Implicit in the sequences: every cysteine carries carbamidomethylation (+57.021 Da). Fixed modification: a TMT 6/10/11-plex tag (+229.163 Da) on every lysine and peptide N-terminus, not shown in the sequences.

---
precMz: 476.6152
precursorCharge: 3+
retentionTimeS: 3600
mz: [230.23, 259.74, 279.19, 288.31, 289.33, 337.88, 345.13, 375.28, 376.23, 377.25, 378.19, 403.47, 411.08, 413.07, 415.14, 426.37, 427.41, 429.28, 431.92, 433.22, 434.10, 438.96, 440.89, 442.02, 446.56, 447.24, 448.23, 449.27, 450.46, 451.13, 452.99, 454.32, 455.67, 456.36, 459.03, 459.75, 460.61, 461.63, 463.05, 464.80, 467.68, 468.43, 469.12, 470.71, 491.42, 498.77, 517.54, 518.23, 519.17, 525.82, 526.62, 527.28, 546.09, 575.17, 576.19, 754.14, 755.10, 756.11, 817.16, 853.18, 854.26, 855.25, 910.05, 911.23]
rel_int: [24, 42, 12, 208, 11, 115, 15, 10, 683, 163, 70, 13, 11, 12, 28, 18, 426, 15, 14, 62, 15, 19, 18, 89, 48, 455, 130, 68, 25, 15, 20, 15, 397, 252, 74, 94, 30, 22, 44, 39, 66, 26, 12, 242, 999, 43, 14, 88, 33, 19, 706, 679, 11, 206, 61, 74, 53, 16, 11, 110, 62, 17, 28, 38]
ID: ETFFVGAAK (99%)
Modifications: only the fixed ones; Share of listed intensity explained: 72%; Bonds covered: 5 of 8; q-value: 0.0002; Protein: Fas apoptotic inhibitory molecule 1 (Faim, Q9WUD8); Observed mass: 1426.824 Da
Peak identities: [(259.74, "y3^2"), (288.31, "y4^2"), (337.88, "y5^2"), (376.23, "y1"), (377.25, "y1 isotope"), (427.41, "b5^2"), (442.02, "b2-H2O"), (446.56, "b6-H2O^2"), (447.24, "y2"), (448.23, "y2 isotope"), (455.67, "b6^2"), (470.71, "precursor-H2O^3"), (491.42, "b7^2"), (518.23, "y3"), (519.17, "y3 isotope"), (526.62, "b8^2"), (575.17, "y4"), (576.19, "y4 isotope"), (754.14, "b4"), (853.18, "b5"), (854.26, "b5 isotope")]

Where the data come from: Species: Mus musculus. The proteins had been digested by trypsin. The experiment used CID for fragmentation. The fragment scans are low resolution (about ±0.5 m/z).